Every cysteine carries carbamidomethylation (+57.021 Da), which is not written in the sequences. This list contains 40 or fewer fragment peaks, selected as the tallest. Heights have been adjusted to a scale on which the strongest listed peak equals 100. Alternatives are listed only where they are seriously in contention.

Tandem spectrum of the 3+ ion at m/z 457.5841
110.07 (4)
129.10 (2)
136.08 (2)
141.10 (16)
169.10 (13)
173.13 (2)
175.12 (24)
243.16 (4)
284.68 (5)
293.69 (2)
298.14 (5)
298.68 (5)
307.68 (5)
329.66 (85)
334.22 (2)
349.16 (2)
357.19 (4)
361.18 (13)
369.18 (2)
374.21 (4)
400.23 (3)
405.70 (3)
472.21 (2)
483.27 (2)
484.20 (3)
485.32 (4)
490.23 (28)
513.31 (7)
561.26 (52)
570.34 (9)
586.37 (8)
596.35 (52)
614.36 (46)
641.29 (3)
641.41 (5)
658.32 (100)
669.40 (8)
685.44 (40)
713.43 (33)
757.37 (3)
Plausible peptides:
- VRGSITVPAEADR - firm
Mods: none; Formula: C57H99N19O20; Explained intensity: 89%; Cleavages seen: 8 of 12; Source protein: Leucine--tRNA ligase (leuS, Q0K707); Residues: 1294-1306; Organism: Cupriavidus necator; Observed mass: 1369.730 Da; Order taken from the database: V1-S4, A11-D12
Peaks accounted for:
141.10	internal PA-CO
169.10	internal PA
175.12	y1
298.14	internal PAE
298.68	b6-H2O^2+
307.68	b6^2+
329.66	y6^2+
361.18	y3
369.18	internal PAEA
400.23	b4
472.21	y4-H2O
484.20	internal PAEAD
485.32	a5
490.23	y4
513.31	b5
561.26	y5
586.37	a6
596.35	b6-H2O
614.36	b6
641.29	y6-NH3
658.32	y6
685.44	a7
713.43	b7

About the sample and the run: The sample is from Cupriavidus necator H16. Experimental condition: strain: H16 (DSM 428); genome: GCA_000009285.2; material: whole cells; setting: chemostat steady state; medium: minimal medium, ammonium limitation (fructose carbon source); dilution rate: 0.20 per hour. The proteins underwent trypsin digestion. The spectra come from Q Exactive HF, and fragmentation was by HCD.